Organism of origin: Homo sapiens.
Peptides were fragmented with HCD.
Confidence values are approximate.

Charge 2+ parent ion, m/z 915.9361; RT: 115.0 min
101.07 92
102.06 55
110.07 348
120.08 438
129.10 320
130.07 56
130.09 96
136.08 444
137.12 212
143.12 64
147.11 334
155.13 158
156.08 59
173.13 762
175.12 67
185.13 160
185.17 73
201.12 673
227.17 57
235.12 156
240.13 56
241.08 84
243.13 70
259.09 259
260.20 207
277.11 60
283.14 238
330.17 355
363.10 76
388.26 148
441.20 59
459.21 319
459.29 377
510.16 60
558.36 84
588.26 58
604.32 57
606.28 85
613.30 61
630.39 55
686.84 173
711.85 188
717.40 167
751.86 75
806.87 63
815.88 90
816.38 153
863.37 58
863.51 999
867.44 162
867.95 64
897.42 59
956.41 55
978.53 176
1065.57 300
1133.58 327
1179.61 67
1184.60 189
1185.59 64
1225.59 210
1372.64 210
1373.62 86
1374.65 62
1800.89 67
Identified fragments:
* 147.11 = y1
* 260.20 = y2
* 388.26 = y4
* 459.29 = y5
* 558.36 = y6
* 863.51 = y9
* 978.53 = y10
* 1065.57 = y11
* 1225.59 = y12
* 613.30 = y12++
* 686.84 = y13++
* 815.88 = y15++
* 201.12 = b2
* 330.17 = b3
* 459.21 = b4
* 606.28 = b5
* 129.10 = y1-H2O
* 130.09 = y1-NH3
* 806.87 = y15-H2O++
* 441.20 = b4-H2O
* 588.26 = b5-H2O
* 173.13 = a2
* 185.13 = internal-AL
* 235.12 = internal-PH
* 241.08 = internal-EE-H2O
* 243.13 = internal-LE
* 259.09 = internal-EE
* 363.10 = internal-C(+57.02)SD
* 510.16 = internal-FC(+57.02)SD
* 102.06 = E immonium
* 110.07 = H immonium
* 120.08 = F immonium
* 816.38 = y15++ M+1
Ranked matches:
#1 SLEEFC(+57.02)SDPHAVAGALK (99%)
Modifications: carbamidomethylation on C6 | Formula: C79H123N21O27S | Theoretical neutral mass: 1829.8618 Da | Explained intensity: 68% | Bond coverage: 12 of 16 | Residues whose order the peaks leave open: S1-L2, P9-A11, G14-A15